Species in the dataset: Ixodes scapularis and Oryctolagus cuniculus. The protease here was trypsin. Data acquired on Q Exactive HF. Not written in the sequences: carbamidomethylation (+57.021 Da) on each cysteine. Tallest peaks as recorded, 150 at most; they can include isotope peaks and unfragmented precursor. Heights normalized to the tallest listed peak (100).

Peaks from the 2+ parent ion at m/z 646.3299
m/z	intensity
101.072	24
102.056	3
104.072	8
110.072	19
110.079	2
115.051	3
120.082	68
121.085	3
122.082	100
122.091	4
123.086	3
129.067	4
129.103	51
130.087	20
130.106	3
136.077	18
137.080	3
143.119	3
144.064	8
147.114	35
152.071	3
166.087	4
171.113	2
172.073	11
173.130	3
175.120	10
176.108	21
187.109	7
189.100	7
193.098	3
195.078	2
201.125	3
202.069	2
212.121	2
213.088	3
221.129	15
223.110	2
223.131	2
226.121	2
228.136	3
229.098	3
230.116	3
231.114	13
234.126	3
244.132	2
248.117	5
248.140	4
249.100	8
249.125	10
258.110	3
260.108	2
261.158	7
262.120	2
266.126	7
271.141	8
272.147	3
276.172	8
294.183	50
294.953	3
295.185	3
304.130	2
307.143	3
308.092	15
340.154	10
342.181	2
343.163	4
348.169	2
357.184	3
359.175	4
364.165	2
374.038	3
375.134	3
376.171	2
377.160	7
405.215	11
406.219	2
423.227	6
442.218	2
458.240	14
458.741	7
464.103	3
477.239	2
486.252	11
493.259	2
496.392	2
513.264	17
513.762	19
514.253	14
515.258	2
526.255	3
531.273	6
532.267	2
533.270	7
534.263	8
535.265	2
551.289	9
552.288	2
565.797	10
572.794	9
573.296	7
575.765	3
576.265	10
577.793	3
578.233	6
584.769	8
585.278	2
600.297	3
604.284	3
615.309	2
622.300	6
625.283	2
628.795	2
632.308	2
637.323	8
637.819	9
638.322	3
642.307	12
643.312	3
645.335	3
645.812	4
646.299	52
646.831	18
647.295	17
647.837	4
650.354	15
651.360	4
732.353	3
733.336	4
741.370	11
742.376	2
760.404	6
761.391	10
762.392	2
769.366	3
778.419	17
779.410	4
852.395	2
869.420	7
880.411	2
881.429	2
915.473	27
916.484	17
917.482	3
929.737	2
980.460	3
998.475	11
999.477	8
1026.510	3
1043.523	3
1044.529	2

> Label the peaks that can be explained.
Q immonium = 101.072, E immonium = 102.056, H immonium = 110.072, F immonium = 120.082, F immonium M+1 = 121.085, y1-H2O = 129.103, y1-NH3 = 130.087, y1-H2O M+1 = 130.106, y1 = 147.114, a2 = 221.129, internal QV = 228.136, internal TQ = 230.116, b2-H2O = 231.114, b2 = 249.125, internal QE = 258.110, internal QH = 266.126, y2-H2O = 276.172, y2 = 294.183, y2 M+1 = 295.185, b3-H2O = 359.175, y3-H2O = 405.215, y3-H2O M+1 = 406.219, y3 = 423.227, y7^2 = 458.240, y7^2 M+1 = 458.741, internal QHQV = 493.259, y8-H2O^2 = 513.264, y8-NH3^2 = 513.762, y4-H2O = 533.270, y4-NH3 = 534.263, y4-NH3 M+1 = 535.265, y4 = 551.289, y4 M+1 = 552.288, y9^2 = 572.794, y9^2 M+1 = 573.296, parent-H2O^2 = 637.323, parent-NH3^2 = 637.819, parent-NH3^2 M+1 = 638.322, b5 = 642.307, b5 M+1 = 643.312, y5 = 650.354, y5 M+1 = 651.360, b6 = 741.370, b6 M+1 = 742.376, y6-H2O = 760.404, y6-NH3 = 761.391, y6-NH3 M+1 = 762.392, y6 = 778.419, y7 = 915.473, y7 M+1 = 916.484, y7 M+2 = 917.482, b8-H2O = 980.460, b8 = 998.475, b8 M+1 = 999.477, y8-NH3 = 1026.510, y8 = 1043.523, y8 M+1 = 1044.529

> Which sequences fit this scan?
  FTQHQVQEFK (0.99)

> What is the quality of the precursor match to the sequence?
The calculated value is m/z 646.3251, and the resulting error is +7.4 ppm.

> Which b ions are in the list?
b2, b5, b6 and b8.

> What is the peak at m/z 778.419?
The annotation at m/z 778.419 is y6, which stands for the last 6 residues (QVQEFK), charge 1+.

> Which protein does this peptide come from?
Putative myosin regulatory light chain (A0A4D5RU30, Ixodes scapularis), residues 80 to 89; it is shared, with other genes numbering 2.